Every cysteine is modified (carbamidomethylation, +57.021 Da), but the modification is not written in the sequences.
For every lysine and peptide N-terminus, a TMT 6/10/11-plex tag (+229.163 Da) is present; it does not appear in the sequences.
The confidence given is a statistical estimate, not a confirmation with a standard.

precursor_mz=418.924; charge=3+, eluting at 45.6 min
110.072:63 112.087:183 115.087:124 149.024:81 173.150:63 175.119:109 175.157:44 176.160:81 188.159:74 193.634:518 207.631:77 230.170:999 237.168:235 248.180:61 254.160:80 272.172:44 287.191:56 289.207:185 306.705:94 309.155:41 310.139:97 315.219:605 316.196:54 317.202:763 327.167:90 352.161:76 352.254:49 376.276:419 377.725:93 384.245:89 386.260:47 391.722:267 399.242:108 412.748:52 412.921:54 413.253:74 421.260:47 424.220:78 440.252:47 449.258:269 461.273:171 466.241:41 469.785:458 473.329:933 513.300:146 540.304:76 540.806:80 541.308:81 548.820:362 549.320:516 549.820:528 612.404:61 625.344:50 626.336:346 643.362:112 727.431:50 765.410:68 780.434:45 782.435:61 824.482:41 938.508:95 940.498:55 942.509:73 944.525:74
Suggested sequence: SPPDRPK, probability 0.95
Modified residues: only the fixed ones
Matched intensity: 58%
Neutral mass: 1253.750 Da
Specificity: one end was not made by the enzyme
Peak labels: 112.087 R-NH3 immonium; 230.170 whole tag; 237.168 y(2)++; 254.160 int RP; 289.207 a(1); 306.705 y(3)-NH3++; 310.139 int PPD; 315.219 y(3)++; 317.202 b(1); 376.276 y(1); 386.260 a(2); 391.722 b(5)++; 412.748 y(5)-NH3++; 412.921 p-H2O+++; 413.253 p-NH3+++; 421.260 y(5)++; 440.252 b(6)++; 461.273 y(6)-NH3++; 466.241 int PPDR; 469.785 y(6)++; 473.329 y(2); 612.404 y(3)-NH3; 626.336 b(4); 727.431 y(4)-NH3; 765.410 b(5)-NH3; 782.435 b(5); 824.482 y(5)-NH3

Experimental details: In terms of species, the sample is from Felis catus. Conditions of this sample: material: serum. Digestion enzyme: trypsin. The instrument used was Q Exactive.